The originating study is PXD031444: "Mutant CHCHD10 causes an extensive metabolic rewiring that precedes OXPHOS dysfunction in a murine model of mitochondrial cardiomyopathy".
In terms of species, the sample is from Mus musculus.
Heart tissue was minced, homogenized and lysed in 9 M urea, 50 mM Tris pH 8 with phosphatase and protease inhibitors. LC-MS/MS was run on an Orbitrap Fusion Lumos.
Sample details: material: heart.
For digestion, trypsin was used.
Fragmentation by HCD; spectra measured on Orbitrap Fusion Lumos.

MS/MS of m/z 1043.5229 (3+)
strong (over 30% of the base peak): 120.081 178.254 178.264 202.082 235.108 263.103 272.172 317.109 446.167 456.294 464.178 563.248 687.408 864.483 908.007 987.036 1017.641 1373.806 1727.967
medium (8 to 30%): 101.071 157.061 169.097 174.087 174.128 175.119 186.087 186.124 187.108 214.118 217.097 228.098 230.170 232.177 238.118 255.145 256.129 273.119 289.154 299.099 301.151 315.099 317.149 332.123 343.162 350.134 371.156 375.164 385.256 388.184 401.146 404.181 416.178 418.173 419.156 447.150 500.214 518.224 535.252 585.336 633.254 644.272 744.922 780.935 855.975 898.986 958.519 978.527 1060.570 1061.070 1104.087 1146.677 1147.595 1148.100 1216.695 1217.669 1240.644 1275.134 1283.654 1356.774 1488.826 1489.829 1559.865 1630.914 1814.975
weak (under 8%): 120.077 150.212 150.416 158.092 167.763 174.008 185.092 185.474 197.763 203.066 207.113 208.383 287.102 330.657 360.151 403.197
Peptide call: FDSNVSGQSSFGTSPAADNIEK[+304.2071]EALPR
Est. probability: 0.99
PTMs: a TMTpro tag on K22; Calculated mass: 3127.5383 Da; Precursor mass error: +2.7 ppm; Matched intensity: 75%; Bond coverage: 22 of 26; Protein match: OCIA domain-containing protein 1 (Ociad1, Q9CRD0); Location: 134-160; Organism: Mus musculus; Neutral mass: 3127.547 Da
Peak assignments: {"Q immonium": 101.071, "F immonium": 120.081, "y1-NH3+": 158.092, "int. PA": 169.097, "int. SN-CO": 174.087, "y1+": 175.119, "int. SP": 185.092, "int. GQ": 186.087, "int. NV-CO": 186.124, "int. VS": 187.108, "int. SN": 202.082, "int. DS": 203.066, "int. NV": 214.118, "a2+": 235.108, "int. SPA-H2O": 238.118, "y2-NH3+": 255.145, "int. SPA": 256.129, "b2+": 263.103, "y2+": 272.172, "int. SGQ": 273.119, "int. DSN-H2O": 299.099, "int. SNV": 301.151, "int. DSN": 317.109, "b3-H2O+": 332.123, "int. DNI": 343.162, "b3+": 350.134, "int. SGQS": 360.151, "y3+": 385.256, "int. SNVS": 388.184, "int. DSNV": 416.178, "b4-H2O+": 446.167, "b4-NH3+": 447.150, "y4+": 456.294, "b4+": 464.178, "a5+": 535.252, "b5+": 563.248, "y5+": 585.336, "b6-NH3+": 633.254, "y9++": 687.408, "y10++": 744.922, "y13-NH3++": 855.975, "y13++": 864.483, "y14-H2O++": 898.986, "y14++": 908.007, "y15++": 958.519, "y16-NH3++": 978.527, "y16++": 987.036, "y6+": 1017.641, "y17++": 1060.570, "y17++ isotope": 1061.070, "y18++": 1104.087, "y7+": 1146.677, "y19++": 1147.595, "y19++ isotope": 1148.100, "y22-NH3++": 1275.134, "y22++": 1283.654, "y9-NH3+": 1356.774, "y9+": 1373.806, "y10+": 1488.826, "y10+ isotope": 1489.829, "y11+": 1559.865, "y12+": 1630.914, "y13+": 1727.967, "y14+": 1814.975}